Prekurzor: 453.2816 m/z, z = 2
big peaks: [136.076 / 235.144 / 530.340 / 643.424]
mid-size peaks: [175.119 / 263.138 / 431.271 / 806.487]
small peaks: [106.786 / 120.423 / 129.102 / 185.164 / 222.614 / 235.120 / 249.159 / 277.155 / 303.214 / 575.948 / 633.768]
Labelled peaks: {"136.076": "imm(Y)", "175.119": "y1", "235.144": "a2", "249.159": "internal YI-CO", "263.138": "b2", "277.155": "internal YI", "303.214": "y2", "431.271": "y3", "530.340": "y4", "643.424": "y5", "806.487": "y6"}
First choice: VYIVQKR [99%]
Modifications: none; Formula: C42H72N12O10; Organism: Bacillus subtilis; Measured neutral mass: 904.549 Da

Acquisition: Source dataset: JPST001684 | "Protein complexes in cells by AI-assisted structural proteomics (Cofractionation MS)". Sample source (organism): Bacillus subtilis subsp. subtilis str. 168. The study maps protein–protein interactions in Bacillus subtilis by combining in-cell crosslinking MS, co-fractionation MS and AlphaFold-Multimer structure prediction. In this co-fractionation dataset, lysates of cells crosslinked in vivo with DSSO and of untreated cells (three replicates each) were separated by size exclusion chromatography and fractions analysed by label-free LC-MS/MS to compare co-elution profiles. Recorded for this sample: strain: 168. Proteins were subjected to digestion with trypsin. Tandem mass spectra were obtained on Q Exactive.